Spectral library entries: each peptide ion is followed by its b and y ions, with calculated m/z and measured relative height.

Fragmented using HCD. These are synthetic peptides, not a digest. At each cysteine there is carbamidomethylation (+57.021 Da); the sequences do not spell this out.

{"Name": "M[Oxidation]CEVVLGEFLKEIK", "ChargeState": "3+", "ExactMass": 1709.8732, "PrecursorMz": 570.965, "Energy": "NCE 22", "m_z": [147.113, 260.197, 308.073, 315.713, 389.239, 389.247, 437.116, 453.768, 482.279, 517.334, 536.184, 538.821, 588.355, 630.419, 635.253, 637.890, 661.828, 702.411, 726.349, 748.337, 777.487, 782.426, 805.358, 906.529, 934.401, 963.551, 1076.635, 1081.469, 1194.553], "RelativeIntensity": [12, 73, 32, 2, 16, 16, 14, 2, 23, 6, 16, 38, 54, 7, 25, 99, 4, 100, 99, 7, 8, 31, 2, 2, 8, 11, 2, 2, 4], "ann": ["y1", "y2", "b2", "y5 2+", "y3", "y6 2+", "b3", "y7 2+", "y8 2+", "y4", "b4", "y9 2+", "y10 2+", "y5", "b5", "y11 2+", "b11 2+", "y12 2+", "b12 2+", "b6", "y6", "y13 2+", "b7", "y7", "b8", "y8", "y9", "b9", "b10"]}

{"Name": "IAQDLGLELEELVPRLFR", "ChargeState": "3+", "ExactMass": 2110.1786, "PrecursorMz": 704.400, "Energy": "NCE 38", "m_z": [175.119, 185.128, 296.190, 313.187, 322.187, 344.716, 394.250, 428.214, 435.271, 450.793, 515.314, 541.298, 579.835, 591.373, 598.320, 636.377, 688.425, 700.898, 757.440, 785.951, 787.494, 842.493, 900.007, 964.036, 969.041, 999.555, 1029.620, 1158.663, 1271.747, 1400.790, 1570.895], "RelativeIntensity": [45, 26, 1, 7, 6, 9, 7, 15, 10, 23, 30, 1, 13, 1, 1, 48, 24, 44, 23, 100, 7, 65, 37, 11, 1, 18, 7, 6, 4, 2, 1], "ann": ["y1", "b2", "y4 2+", "b3", "y2", "y5 2+", "y6 2+", "b4", "y3", "y7 2+", "y8 2+", "b5", "y9 2+", "y4", "b6", "y10 2+", "y5", "y11 2+", "y12 2+", "y13 2+", "y6", "y14 2+", "y15 2+", "y16 2+", "b17 2+", "y17 2+", "y8", "y9", "y10", "y11", "y13"]}

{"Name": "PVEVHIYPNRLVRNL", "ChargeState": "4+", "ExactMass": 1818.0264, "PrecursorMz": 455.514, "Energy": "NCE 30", "m_z": [132.102, 197.128, 281.653, 326.171, 338.195, 425.239, 465.605, 491.301, 498.628, 501.314, 541.642, 562.298, 572.833, 574.665, 614.398, 629.375, 697.904, 747.439], "RelativeIntensity": [35, 16, 26, 30, 5, 24, 19, 47, 5, 11, 7, 25, 100, 18, 29, 61, 18, 8], "ann": ["y1", "b2", "b5 2+", "b3", "b6 2+", "b4", "y11 3+", "y8 2+", "y12 3+", "y4", "y13 3+", "b5", "y9 2+", "y14 3+", "y5", "y10 2+", "y11 2+", "y12 2+"]}

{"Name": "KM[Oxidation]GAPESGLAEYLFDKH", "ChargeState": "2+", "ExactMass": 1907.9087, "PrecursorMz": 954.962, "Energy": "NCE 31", "m_z": [156.077, 276.138, 284.172, 333.159, 399.199, 404.196, 544.258, 546.267, 625.790, 630.292, 659.351, 682.332, 717.324, 753.367, 813.379, 817.396, 822.414, 887.429, 890.914, 951.457, 958.466, 1022.494, 1087.509, 1135.578, 1192.600, 1250.572, 1279.632, 1363.656, 1408.674, 1505.727, 1510.725, 1576.764, 1625.752, 1633.786], "RelativeIntensity": [100, 9, 28, 1, 15, 23, 5, 13, 2, 5, 10, 2, 3, 9, 2, 3, 11, 7, 4, 7, 3, 7, 9, 3, 7, 5, 7, 6, 2, 28, 2, 2, 5, 5], "ann": ["y1", "b2", "y2", "b3", "y3", "b4", "b11 2+", "y4", "b12 2+", "b6", "y5", "b13 2+", "b7", "y13 2+", "b15 2+", "y15 2+", "y6", "b9", "y16 2+", "y7", "b10", "y8", "b11", "y9", "y10", "b12", "y11", "b13", "y12", "y13", "b14", "y14", "b15", "y15"]}

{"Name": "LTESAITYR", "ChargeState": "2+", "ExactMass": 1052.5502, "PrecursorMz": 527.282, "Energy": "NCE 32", "m_z": [175.119, 215.139, 276.661, 338.182, 344.182, 431.214, 439.230, 470.740, 502.251, 552.314, 615.335, 623.351, 710.383, 839.426, 940.473], "RelativeIntensity": [7, 27, 2, 6, 1, 3, 28, 1, 2, 29, 1, 24, 70, 100, 39], "ann": ["y1", "b2", "y4 2+", "y2", "b3", "b4", "y3", "y8 2+", "b5", "y4", "b6", "y5", "y6", "y7", "y8"]}

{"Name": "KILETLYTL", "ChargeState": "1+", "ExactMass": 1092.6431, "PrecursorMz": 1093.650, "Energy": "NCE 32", "m_z": [233.150, 242.186, 355.270, 484.313, 585.361, 698.445, 861.508, 962.556], "RelativeIntensity": [8, 11, 16, 35, 38, 100, 88, 54], "ann": ["y2", "b2", "b3", "b4", "b5", "b6", "b7", "b8"]}

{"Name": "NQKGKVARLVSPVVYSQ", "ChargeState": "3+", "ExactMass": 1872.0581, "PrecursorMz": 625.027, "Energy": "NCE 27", "m_z": [147.076, 234.108, 243.109, 371.204, 397.172, 428.225, 496.240, 498.309, 547.843, 556.320, 591.359, 639.886, 655.389, 689.420, 692.361, 738.954, 815.986, 820.486, 864.002, 1094.679, 1181.711, 1377.833, 1476.901], "RelativeIntensity": [39, 51, 6, 1, 14, 1, 2, 1, 4, 1, 7, 3, 1, 61, 1, 100, 1, 38, 17, 2, 1, 1, 1], "ann": ["y1", "y2", "b2", "b3", "y3", "b4", "y4", "b9 2+", "b10 2+", "b5", "b11 2+", "b12 2+", "b6", "b13 2+", "y6", "b14 2+", "y15 2+", "b15 2+", "b16 2+", "b10", "b11", "b13", "b14"]}

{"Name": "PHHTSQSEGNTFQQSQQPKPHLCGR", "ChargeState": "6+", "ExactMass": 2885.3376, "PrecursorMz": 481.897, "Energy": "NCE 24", "m_z": [232.140, 235.119, 253.131, 280.632, 344.662, 370.187, 388.178, 392.839, 436.559, 441.862, 452.699, 479.246, 481.210, 482.761, 505.255, 521.932, 538.231, 546.790, 570.955, 588.755, 610.819, 654.336, 662.289, 688.316, 718.365, 739.367], "RelativeIntensity": [3, 6, 5, 2, 2, 11, 3, 10, 24, 3, 8, 67, 12, 100, 6, 86, 54, 3, 25, 94, 3, 23, 7, 4, 6, 15], "ann": ["y2", "b2", "y4 2+", "b5 2+", "b6 2+", "y6 2+", "b7 2+", "b11 3+", "y11 3+", "b12 3+", "b8 2+", "y12 3+", "b9 2+", "y8 2+", "y4", "y13 3+", "b10 2+", "y9 2+", "y14 3+", "b11 2+", "y10 2+", "y11 2+", "b12 2+", "b6", "y12 2+", "y6"]}

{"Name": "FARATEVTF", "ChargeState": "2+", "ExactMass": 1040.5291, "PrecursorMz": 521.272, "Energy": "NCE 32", "m_z": [166.086, 267.134, 338.674, 375.214, 388.208, 438.732, 446.251, 547.299, 676.341, 775.410, 823.431, 876.457, 894.468], "RelativeIntensity": [63, 52, 3, 3, 2, 14, 2, 5, 100, 82, 1, 37, 1], "ann": ["y1", "y2", "b6 2+", "b3", "b7 2+", "b8 2+", "b4", "b5", "b6", "b7", "y7", "b8", "y8"]}

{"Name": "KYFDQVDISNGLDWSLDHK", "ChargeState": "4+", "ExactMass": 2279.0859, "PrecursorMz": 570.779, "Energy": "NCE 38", "m_z": [147.113, 277.634, 284.172, 292.166, 393.201, 399.199, 439.234, 450.714, 507.256, 512.283, 535.767, 554.261, 592.788, 599.315, 636.304, 682.320, 781.388, 785.394, 896.415, 900.421, 1009.499, 1013.505, 1070.526, 1184.569, 1271.601], "RelativeIntensity": [32, 3, 100, 19, 3, 32, 42, 9, 2, 24, 17, 64, 2, 72, 15, 57, 9, 61, 33, 76, 3, 11, 27, 7, 12], "ann": ["y1", "b4 2+", "y2", "b2", "y6 2+", "y3", "b3", "y7 2+", "y8 2+", "y4", "y9 2+", "b4", "y10 2+", "y5", "y11 2+", "b5", "b6", "y6", "b7", "y7", "b8", "y8", "y9", "y10", "y11"]}